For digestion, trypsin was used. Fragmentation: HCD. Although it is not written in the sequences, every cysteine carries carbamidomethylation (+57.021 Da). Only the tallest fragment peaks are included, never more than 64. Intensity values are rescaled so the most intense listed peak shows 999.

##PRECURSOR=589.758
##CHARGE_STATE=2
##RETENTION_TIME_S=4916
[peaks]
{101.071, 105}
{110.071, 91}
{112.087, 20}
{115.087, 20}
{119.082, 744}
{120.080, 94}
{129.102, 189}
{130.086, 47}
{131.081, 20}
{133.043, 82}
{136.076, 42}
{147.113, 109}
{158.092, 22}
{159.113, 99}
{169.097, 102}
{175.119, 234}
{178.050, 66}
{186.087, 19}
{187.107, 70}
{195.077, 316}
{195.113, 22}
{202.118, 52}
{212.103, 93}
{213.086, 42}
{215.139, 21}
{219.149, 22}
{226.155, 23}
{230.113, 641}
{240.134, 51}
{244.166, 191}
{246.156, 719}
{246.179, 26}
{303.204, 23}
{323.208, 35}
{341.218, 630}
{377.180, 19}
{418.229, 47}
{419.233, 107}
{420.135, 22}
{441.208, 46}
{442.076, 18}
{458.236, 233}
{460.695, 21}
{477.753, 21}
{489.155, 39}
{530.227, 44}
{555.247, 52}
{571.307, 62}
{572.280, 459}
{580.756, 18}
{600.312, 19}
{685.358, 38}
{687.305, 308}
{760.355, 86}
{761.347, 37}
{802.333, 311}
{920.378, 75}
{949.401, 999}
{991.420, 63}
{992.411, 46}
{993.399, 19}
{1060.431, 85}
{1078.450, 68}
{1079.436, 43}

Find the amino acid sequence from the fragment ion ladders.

At charge 2+, a precursor m/z of 589.758 gives a neutral mass of 1177.501 Da.

Reading from the C-terminal end, the y series starts at water plus a proton (19.018):
y1 175.119: +156.101 = R
y2 246.156: +71.037 = A
y4 458.236: +212.080 = a gap consistent with D + P
y5 572.280: +114.044 = N
y6 687.305: +115.025 = D
y7 802.333: +115.028 = D
y8 949.401: +147.068 = F
From the last y ion to the whole peptide (MH+): 229.11 = a gap consistent with Q + T

b series, N-terminal end first, starting from the mass of a proton (1.007):
b2 230.113: +229.106 = a gap consistent with Q + T
b3 377.180: +147.067 = F

Putting the steps together: {229.106}FDDN{212.080}AR. This is not a full sequence.

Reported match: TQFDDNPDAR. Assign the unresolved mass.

The gap of 229.106 is TQ, calculated 229.106.
The gap of 212.080 is PD, calculated 212.080.
The whole peptide comes to 1177.500 Da, against 1177.501 measured.

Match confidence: 99%
Annotation: 101.071 -> immonium Q | 112.087 -> immonium R-17 | 120.080 -> immonium F | 158.092 -> y1-17 | 175.119 -> y1 | 202.118 -> a2 | 212.103 -> b2-18 | 213.086 -> b2-17 | 230.113 -> b2 | 246.156 -> y2 | 377.180 -> b3 | 441.208 -> y4-17 | 458.236 -> y4 | 530.227 -> y9-18^2 | 555.247 -> y5-17 | 572.280 -> y5 | 580.756 -> precursor-18^2 | 687.305 -> y6 | 802.333 -> y7 | 949.401 -> y8 | 1060.431 -> y9-17